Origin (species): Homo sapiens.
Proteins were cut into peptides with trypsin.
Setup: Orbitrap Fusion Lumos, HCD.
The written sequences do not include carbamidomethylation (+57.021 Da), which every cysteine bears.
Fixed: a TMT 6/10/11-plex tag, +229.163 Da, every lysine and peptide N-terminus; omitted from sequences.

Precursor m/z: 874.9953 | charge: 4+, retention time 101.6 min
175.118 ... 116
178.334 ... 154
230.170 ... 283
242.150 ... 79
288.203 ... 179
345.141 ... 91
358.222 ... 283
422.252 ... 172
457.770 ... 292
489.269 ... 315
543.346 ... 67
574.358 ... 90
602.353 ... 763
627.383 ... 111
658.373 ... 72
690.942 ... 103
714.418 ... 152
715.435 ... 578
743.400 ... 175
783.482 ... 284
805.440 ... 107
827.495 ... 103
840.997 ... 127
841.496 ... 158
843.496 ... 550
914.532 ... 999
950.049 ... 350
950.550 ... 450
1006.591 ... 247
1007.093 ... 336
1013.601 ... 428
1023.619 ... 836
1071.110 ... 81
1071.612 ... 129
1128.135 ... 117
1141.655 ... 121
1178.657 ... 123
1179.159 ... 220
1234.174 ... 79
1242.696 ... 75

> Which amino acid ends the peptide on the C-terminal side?
R, arginine.

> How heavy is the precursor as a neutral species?
3495.952 Da, obtained as 4 × (m/z − 1.00728).

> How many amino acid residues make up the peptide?
Its length is 27 residues.

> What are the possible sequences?
MQILQAVQTNELAFDNAKPVISPLELR
Conf.: 99%
Next best: -

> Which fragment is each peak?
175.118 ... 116 y1
178.334 ... 154 ?
230.170 ... 283 cleaved tag
242.150 ... 79 internal-QI
288.203 ... 179 y2
345.141 ... 91 internal-TNE
358.222 ... 283 ?
422.252 ... 172 ?
457.770 ... 292 ?
489.269 ... 315 b2
543.346 ... 67 internal-NAK
574.358 ... 90 a3
602.353 ... 763 b3
627.383 ... 111 y5
658.373 ... 72 internal-DNAK
690.942 ... 103 y10^2
714.418 ... 152 y6
715.435 ... 578 b4
743.400 ... 175 ?
783.482 ... 284 y12^2
805.440 ... 107 ?
827.495 ... 103 y7
840.997 ... 127 y13^2
841.496 ... 158 y13^2+i
843.496 ... 550 b5
914.532 ... 999 b6
950.049 ... 350 y15^2
950.550 ... 450 y15^2+i
1006.591 ... 247 y16^2
1007.093 ... 336 y16^2+i
1013.601 ... 428 b7
1023.619 ... 836 y9
1071.110 ... 81 y17^2
1071.612 ... 129 y17^2+i
1128.135 ... 117 y18^2
1141.655 ... 121 b8
1178.657 ... 123 y19^2
1179.159 ... 220 y19^2+i
1234.174 ... 79 y20-NH3^2
1242.696 ... 75 b9